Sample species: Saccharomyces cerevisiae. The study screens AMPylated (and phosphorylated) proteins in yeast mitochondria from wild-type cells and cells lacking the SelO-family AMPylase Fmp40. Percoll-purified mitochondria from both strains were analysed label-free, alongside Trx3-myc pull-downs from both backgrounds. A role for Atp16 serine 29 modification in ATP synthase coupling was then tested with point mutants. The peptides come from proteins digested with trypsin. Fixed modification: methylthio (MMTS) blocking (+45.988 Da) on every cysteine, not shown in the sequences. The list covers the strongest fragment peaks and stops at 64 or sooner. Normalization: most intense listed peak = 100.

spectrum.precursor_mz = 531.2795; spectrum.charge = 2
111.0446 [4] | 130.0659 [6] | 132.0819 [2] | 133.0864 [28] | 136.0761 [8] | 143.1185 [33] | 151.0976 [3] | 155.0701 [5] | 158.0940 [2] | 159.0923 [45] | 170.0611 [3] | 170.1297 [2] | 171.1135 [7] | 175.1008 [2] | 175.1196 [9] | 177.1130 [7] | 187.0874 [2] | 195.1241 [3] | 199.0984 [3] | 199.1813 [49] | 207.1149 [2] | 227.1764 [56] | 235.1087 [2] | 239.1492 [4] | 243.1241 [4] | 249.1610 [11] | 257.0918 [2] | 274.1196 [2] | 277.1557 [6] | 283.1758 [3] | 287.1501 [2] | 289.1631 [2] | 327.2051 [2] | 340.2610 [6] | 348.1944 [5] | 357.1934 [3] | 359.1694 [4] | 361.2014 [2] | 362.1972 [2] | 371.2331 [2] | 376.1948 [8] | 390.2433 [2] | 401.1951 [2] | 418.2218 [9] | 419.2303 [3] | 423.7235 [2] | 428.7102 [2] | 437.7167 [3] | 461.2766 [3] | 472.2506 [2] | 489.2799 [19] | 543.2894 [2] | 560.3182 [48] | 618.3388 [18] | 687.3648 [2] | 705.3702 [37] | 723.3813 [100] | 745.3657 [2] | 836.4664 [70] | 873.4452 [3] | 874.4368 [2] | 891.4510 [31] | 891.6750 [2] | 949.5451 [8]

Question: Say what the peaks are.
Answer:
m/z 175.1196: y1
m/z 361.2014: y2
m/z 418.2218: y3
m/z 618.3388: y5
m/z 705.3702: y6
m/z 891.4510: y7
m/z 171.1135: b2
m/z 357.1934: b3
m/z 158.0940: y1-NH3
m/z 401.1951: y3-NH3
m/z 687.3648: y6-H2O
m/z 873.4452: y7-H2O
m/z 437.7167: y7-NH3++
m/z 143.1185: a2
m/z 159.0923: W immonium

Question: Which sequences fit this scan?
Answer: GIWSSLGWR
Certainty: 99%

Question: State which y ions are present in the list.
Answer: y1, y2, y3, y5, y6 and y7.

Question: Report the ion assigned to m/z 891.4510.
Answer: Ion y7 is the peak at m/z 891.4510: the last 7 residues (WSSLGWR), charge 1+.

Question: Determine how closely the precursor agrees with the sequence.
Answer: The computed m/z is 531.2800; the error is therefore -0.9 ppm.

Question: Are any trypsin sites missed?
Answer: None.